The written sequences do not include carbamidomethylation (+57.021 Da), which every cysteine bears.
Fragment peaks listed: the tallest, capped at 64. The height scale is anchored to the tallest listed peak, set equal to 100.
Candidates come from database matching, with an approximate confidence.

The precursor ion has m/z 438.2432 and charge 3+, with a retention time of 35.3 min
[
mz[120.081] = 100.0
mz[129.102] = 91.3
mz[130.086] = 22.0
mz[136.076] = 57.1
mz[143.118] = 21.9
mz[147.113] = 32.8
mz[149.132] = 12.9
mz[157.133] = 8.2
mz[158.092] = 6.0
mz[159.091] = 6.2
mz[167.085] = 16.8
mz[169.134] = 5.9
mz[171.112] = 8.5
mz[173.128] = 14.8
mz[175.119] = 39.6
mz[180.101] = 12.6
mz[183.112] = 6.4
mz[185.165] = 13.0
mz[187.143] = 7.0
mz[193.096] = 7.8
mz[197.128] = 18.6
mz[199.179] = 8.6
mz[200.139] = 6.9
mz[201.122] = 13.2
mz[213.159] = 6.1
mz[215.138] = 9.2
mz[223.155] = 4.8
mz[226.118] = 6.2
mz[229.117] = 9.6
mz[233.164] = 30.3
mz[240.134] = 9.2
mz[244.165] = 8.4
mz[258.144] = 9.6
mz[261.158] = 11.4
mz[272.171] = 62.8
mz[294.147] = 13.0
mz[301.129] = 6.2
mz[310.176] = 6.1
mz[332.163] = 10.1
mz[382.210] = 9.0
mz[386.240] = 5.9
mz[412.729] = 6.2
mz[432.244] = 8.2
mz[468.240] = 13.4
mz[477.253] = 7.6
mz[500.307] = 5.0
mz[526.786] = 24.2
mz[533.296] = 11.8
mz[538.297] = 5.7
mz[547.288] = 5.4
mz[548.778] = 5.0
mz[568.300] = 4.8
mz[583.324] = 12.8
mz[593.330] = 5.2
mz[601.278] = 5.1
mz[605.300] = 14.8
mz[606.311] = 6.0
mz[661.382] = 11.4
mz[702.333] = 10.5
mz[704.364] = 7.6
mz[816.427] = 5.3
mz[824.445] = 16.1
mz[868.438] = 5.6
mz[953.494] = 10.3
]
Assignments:
147.113	y1
533.296	y5
661.382	y6
824.445	y7
412.729	y7²⁺
953.494	y8
477.253	y8²⁺
526.786	y9²⁺
583.324	y10²⁺
261.158	b2
129.102	y1-H2O
130.086	y1-NH3
258.144	y2-H2O
468.240	y8-H2O²⁺
382.210	b6-NH3²⁺
233.164	a2
432.244	precursor-H2O³⁺
143.118	internal-AV-CO
171.112	internal-AV
185.165	internal-LV-CO
201.122	internal-VE-CO
213.159	internal-LV
229.117	internal-VE
386.240	internal-KSAV
120.081	immonium F
136.076	immonium Y
Leading candidate: FLVEYKSAVEK
Certainty: very high, 99%
Elemental formula: C62H97N13O18 | Error: +0.2 ppm | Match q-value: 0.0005 | Protein: Histone acetyltransferase type B catalytic subunit (HAT1, O14929) | Protein's organism: Homo sapiens

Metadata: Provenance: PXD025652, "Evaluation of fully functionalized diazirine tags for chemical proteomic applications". Species: Homo sapiens. Photo-affinity labeling with fully functionalized diazirine tags was used to compare the proteins captured by different tags and probes in human cells. Labeled proteins were enriched on streptavidin and quantified by TMT 10-plex proteomics. The proteins had been digested by trypsin. Spectra from Orbitrap Fusion Lumos, fragmentation method HCD.